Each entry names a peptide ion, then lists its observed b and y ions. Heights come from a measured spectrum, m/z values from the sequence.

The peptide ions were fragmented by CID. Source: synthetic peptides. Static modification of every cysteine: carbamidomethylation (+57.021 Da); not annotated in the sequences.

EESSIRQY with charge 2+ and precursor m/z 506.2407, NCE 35
182.081 30 y1
259.092 7 b2
310.140 13 y2
351.674 2 b6^2
377.198 20 y6^2
415.704 61 b7^2
433.157 9 b4
441.719 9 y7^2
466.241 100 y3
546.241 2 b5
579.325 17 y4
666.357 14 y5
702.342 6 b6
753.389 51 y6
830.400 13 b7
882.432 38 y7

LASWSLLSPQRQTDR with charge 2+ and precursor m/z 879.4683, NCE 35
272.160 3 b3
290.146 2 y2
391.194 5 y3
450.736 1 y7^2
458.240 2 b4
494.252 4 y8^2
519.252 9 y4
545.272 5 b5
550.794 7 y9^2
607.336 10 y10^2
620.346 4 b11^2
650.852 13 y11^2
658.356 8 b6
675.353 5 y5
684.375 4 b12^2
734.899 4 b13^2
743.892 8 y12^2
771.440 8 b7
787.408 20 y13^2
792.412 6 b14^2
803.412 2 y6
822.926 10 y14^2
858.472 36 b8
900.465 5 y7
955.525 2 b9
987.497 4 y8
1083.583 33 b10
1100.581 2 y9
1213.665 2 y10
1239.684 8 b11
1300.697 1 y11
1367.743 5 b12
1468.791 4 b13
1486.776 2 y12
1583.818 100 b14

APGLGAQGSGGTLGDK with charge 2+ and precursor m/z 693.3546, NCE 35
226.119 6 b3
262.140 2 y2
319.161 12 y3
339.203 14 b4
396.224 11 b5
432.245 8 y4
460.228 2 y10^2
467.261 13 b6
495.746 1 y11^2
524.257 6 y12^2
533.293 5 y5
580.799 8 y13^2
590.314 9 y6
595.320 23 b7
609.310 19 y14^2
647.336 22 y7
652.341 11 b8
657.836 95 y15^2
734.368 19 y8
739.373 5 b9
791.389 85 y9
796.395 3 b10
853.416 2 b11
919.448 33 y10
954.464 5 b12
990.485 31 y11
1047.506 100 y12
1067.548 8 b13
1124.569 3 b14
1160.591 7 y13
1217.612 23 y14
1239.596 14 b15

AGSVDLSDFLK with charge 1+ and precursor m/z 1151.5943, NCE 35
407.265 28 y3
430.193 10 b5
522.292 24 y4
543.277 8 b6
609.324 46 y5
630.309 5 b7
722.408 100 y6
745.336 35 b8
837.435 32 y7
892.405 24 b9
936.504 13 y8
1005.489 20 b10
1023.536 15 y9
1080.557 11 y10

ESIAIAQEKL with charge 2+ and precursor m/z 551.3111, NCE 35
260.197 6 y2
330.166 4 b3
386.732 2 y7^2
389.239 9 y3
401.203 7 b4
443.274 5 y8^2
485.764 13 b9^2
486.790 13 y9^2
514.287 22 b5
517.298 17 y4
585.324 7 b6
588.335 100 y5
701.419 24 y6
713.383 4 b7
772.456 23 y7
842.425 16 b8
885.540 4 y8
970.520 8 b9

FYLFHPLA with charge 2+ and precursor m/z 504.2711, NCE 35
300.192 7 y3
311.139 46 b2
424.223 13 b3
437.251 7 y4
459.747 18 b7^2
571.292 2 b4
584.319 29 y5
697.403 100 y6
708.350 7 b5
860.466 5 y7

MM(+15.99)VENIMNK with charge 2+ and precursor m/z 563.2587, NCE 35
253.144 1 y4^2
261.156 12 y2
279.083 32 b2
310.165 2 y5^2
374.687 3 y6^2
378.152 14 b3
392.196 20 y3
497.738 22 y8^2
505.280 7 y4
507.194 11 b4
619.323 14 y5
621.237 3 b5
734.321 15 b6
748.366 35 y6
847.434 100 y7
865.362 13 b7
979.405 6 b8
994.470 8 y8

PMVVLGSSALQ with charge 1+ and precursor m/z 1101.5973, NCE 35
418.230 2 y4
427.237 14 b4
540.321 12 b5
562.283 7 y6
597.343 8 b6
675.367 15 y7
684.375 9 b7
771.407 10 b8
774.436 5 y8
842.444 48 b9
873.504 38 y9
955.528 100 b10

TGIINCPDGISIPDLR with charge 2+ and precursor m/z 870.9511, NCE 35
272.160 3 b3
288.203 38 y2
385.245 3 b4
403.230 1 y3
499.287 8 b5
500.283 100 y4
613.367 12 y5
621.811 4 y11^2
659.318 10 b6
678.832 2 y12^2
700.399 46 y6
735.375 11 y13^2
791.917 3 y14^2
813.483 4 y7
928.419 2 b9
985.531 3 y9
1041.503 18 b10
1082.584 72 y10
1128.535 5 b11
1241.620 42 b12
1242.615 59 y11
1356.658 22 y12
1453.699 8 b14
1469.742 2 y13
1566.783 2 b15

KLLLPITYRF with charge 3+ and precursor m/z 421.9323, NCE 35
166.086 1 y1
243.129 3 y3^2
283.207 40 b5^2
293.653 36 y4^2
322.187 3 y2
339.749 14 b6^2
355.270 3 b3
390.273 50 b7^2
398.721 11 y6^2
455.263 2 y7^2
468.354 36 b4
485.251 28 y3
549.855 5 b9^2
565.407 51 b5
568.347 2 y9^2
586.298 100 y4
678.491 19 b6
699.382 5 y5
779.539 5 b7

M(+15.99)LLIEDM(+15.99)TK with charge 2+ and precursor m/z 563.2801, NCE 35
261.127 38 b2
374.211 73 b3
395.196 5 y3
433.220 2 y7^2
487.295 17 b4
510.223 14 y4
616.337 5 b5
639.265 56 y5
731.364 2 b6
752.349 100 y6
865.434 60 y7
978.518 2 y8
979.448 2 b8